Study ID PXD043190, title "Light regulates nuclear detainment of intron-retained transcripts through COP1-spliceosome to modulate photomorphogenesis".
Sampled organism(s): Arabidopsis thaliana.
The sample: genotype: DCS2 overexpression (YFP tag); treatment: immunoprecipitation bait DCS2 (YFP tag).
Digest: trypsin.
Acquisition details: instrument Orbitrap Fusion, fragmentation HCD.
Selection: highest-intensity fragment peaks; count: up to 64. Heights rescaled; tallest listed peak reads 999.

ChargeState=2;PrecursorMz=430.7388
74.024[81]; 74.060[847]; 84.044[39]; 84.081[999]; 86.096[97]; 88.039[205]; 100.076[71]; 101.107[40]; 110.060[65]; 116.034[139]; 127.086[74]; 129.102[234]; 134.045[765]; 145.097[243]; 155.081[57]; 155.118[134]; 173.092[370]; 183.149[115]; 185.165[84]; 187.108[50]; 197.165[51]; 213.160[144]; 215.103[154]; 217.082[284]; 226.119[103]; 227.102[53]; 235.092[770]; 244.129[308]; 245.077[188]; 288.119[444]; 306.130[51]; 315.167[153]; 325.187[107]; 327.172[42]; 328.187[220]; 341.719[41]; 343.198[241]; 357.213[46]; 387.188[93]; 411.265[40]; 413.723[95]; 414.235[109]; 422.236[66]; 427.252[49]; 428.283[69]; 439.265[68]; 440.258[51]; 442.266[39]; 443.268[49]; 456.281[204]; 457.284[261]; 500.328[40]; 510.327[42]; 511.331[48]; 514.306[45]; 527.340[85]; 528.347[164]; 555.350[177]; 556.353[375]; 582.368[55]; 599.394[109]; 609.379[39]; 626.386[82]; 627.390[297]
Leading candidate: KDVLVATD (near certain, 99%)
Modifications: none
Calculated mass: 859.4651 Da
Precursor error: -2.4 ppm
Intensity explained: 58%
Cleavage: one end was not made by the enzyme
Residues whose order the peaks leave open: K1-D2
Explained peaks:
74.024[81] (?); 74.060[847] (T immonium); 84.044[39] (?); 84.081[999] (K-NH3 immonium); 86.096[97] (L/I immonium); 88.039[205] (D immonium); 100.076[71] (?); 101.107[40] (a1); 110.060[65] (?); 116.034[139] (y1-H2O); 127.086[74] (?); 129.102[234] (?); 134.045[765] (y1); 145.097[243] (?); 155.081[57] (?); 155.118[134] (?); 173.092[370] (?); 183.149[115] (?); 185.165[84] (?); 187.108[50] (?); 197.165[51] (?); 213.160[144] (?); 215.103[154] (?); 217.082[284] (y2-H2O); 226.119[103] (b2-H2O); 227.102[53] (b2-NH3); 235.092[770] (y2); 244.129[308] (b2); 245.077[188] (?); 288.119[444] (y3-H2O); 306.130[51] (y3); 315.167[153] (?); 325.187[107] (b3-H2O); 327.172[42] (?); 328.187[220] (DVL internal); 341.719[41] (?); 343.198[241] (b3); 357.213[46] (?); 387.188[93] (y4-H2O); 411.265[40] (?); 413.723[95] (?); 414.235[109] (?); 422.236[66] (?); 427.252[49] (DVLV internal); 428.283[69] (a4); 439.265[68] (?); 440.258[51] (?); 442.266[39] (?); 443.268[49] (?); 456.281[204] (b4); 457.284[261] (?); 500.328[40] (?); 510.327[42] (?); 511.331[48] (?); 514.306[45] (?); 527.340[85] (?); 528.347[164] (?); 555.350[177] (b5); 556.353[375] (?); 582.368[55] (?); 599.394[109] (?); 609.379[39] (?); 626.386[82] (b6); 627.390[297] (?)